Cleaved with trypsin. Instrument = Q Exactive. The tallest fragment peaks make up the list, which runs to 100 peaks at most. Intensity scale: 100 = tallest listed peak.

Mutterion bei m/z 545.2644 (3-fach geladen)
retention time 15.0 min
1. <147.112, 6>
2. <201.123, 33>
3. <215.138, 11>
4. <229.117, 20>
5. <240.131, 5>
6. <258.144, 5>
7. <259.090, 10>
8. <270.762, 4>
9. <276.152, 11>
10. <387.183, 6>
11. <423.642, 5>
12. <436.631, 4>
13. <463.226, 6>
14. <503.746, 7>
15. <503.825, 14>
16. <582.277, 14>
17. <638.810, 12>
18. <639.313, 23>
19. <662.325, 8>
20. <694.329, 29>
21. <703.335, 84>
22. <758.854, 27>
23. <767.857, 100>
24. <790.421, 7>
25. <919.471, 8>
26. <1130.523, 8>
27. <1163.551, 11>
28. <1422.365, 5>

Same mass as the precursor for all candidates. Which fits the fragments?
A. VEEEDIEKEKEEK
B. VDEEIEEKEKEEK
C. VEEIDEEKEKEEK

C fits best. Compare the matched b and y ions: 9 for A, 6 for B and 11 for C.

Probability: 99%
Assigned peaks:
y1	147.112
a2	201.123
b2	229.117
y2-H2O	258.144
int(EE)	259.090
y2	276.152
y3-H2O	387.183
y9²⁺	582.277
y10²⁺	638.810
y5	662.325
y11-H2O²⁺	694.329
y11²⁺	703.335
y12-H2O²⁺	758.854
y12²⁺	767.857
y6	790.421
y7	919.471
y9	1163.551